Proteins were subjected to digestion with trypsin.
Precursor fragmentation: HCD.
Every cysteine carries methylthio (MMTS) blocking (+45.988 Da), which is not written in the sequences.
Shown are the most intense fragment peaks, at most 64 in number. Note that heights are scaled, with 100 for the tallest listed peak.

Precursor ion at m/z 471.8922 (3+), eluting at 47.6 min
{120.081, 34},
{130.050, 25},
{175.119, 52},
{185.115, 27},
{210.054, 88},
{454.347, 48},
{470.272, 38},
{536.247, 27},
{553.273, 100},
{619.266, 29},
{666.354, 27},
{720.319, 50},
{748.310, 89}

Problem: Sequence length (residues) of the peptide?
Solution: A total of 11 residues.

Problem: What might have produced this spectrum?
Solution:
* ARLECEINTYR [0.99]

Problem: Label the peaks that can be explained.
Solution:
175.119: y1
470.272: b4
536.247: y4-NH3
553.273: y4
619.266: b5
666.354: y5
720.319: a6
748.310: b6

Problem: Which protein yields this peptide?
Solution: Keratin, type I cuticular Ha1 (KRT31, Q15323, Homo sapiens), residues 347 to 357; it is shared, with other genes numbering 4.

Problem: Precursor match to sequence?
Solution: The computed m/z is 471.8920; the error is therefore +0.5 ppm.

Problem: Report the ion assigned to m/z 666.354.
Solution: At m/z 666.354 the ion is y5, which denotes the last 5 residues (INTYR), charge 1+.